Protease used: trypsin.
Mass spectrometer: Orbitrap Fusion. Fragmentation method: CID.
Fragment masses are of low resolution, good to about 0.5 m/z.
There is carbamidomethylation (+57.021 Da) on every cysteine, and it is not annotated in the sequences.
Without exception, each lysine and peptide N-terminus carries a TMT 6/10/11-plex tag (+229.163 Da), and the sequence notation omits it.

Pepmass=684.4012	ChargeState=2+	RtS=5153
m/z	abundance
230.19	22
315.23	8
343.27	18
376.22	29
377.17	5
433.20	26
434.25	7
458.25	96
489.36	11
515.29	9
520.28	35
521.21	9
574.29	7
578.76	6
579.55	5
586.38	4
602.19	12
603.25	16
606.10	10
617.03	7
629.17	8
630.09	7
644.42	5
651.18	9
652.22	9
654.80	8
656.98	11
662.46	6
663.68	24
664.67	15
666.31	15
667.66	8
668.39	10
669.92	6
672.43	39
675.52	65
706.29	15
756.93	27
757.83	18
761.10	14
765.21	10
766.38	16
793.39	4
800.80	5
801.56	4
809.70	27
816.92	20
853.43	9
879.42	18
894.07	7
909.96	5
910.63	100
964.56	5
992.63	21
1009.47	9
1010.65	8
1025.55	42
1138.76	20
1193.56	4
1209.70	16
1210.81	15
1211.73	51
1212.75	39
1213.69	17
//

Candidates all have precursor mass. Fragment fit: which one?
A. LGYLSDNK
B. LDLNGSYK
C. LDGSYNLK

Option C: LDGSYNLK. The number of matched b and y ions is 4 for A, 6 for B and 14 for C.

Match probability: 0.99
Peaks accounted for:
315.23 a1+
343.27 b1+
376.22 y1+
377.17 y1+ isotope
458.25 b2+
489.36 y2+
515.29 b3+
574.29 a4+
586.38 y3-NH3+
602.19 b4+
603.25 y3+
675.52 parent-H2O++
766.38 y4+
853.43 y5+
879.42 b6+
910.63 y6+
964.56 a7+
992.63 b7+
1025.55 y7+